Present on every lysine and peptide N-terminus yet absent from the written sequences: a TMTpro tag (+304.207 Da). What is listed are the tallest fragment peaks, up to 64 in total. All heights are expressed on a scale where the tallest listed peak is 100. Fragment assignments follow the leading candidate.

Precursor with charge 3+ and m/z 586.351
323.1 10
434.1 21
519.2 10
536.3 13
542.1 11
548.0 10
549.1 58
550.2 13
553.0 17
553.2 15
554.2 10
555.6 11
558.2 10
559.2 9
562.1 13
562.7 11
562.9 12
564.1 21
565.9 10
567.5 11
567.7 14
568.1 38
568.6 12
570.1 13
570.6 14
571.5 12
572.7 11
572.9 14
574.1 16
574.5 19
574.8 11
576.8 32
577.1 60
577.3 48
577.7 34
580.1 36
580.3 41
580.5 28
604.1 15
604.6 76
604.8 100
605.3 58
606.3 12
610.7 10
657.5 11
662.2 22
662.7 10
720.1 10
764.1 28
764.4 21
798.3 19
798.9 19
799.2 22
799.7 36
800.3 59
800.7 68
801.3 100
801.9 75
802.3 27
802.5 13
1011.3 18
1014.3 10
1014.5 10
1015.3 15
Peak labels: {"y3 +PGK": 605.3, "y4^2+ +K": 519.2, "y6^2+ +GN": 604.8, "y7^2+ +D": 662.7, "b1 +E": 434.1, "b2 +D": 549.1, "b5^2+ +GNK": 577.1, "parent-H2O^3+": 580.3, "b2 isotope": 550.2}
Candidate peptides: {"EDGNKPGK": 0.90}
Elemental formula: C58[13C]21H132N14[15N]6O23 | Calculated mass: 1756.0301 Da | Intensity explained: 23% | Protein: Immunoglobulin G-binding protein A (spa, P38507) | Taxon: Staphylococcus aureus | Neutral mass: 1756.031 Da | Residues the ladder does not order: G3-N4, P6-K8

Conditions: Organism of origin: Homo sapiens. Conditions of this sample: material: pluripotent stem cell chromatin; extract: anti-PCGF3+5 chromatin immunoprecipitation (RIME). Protease for the digest: trypsin. Spectra were acquired by CID fragmentation; the instrument was Orbitrap Fusion Lumos. The fragment scans are low resolution (about ±0.5 m/z).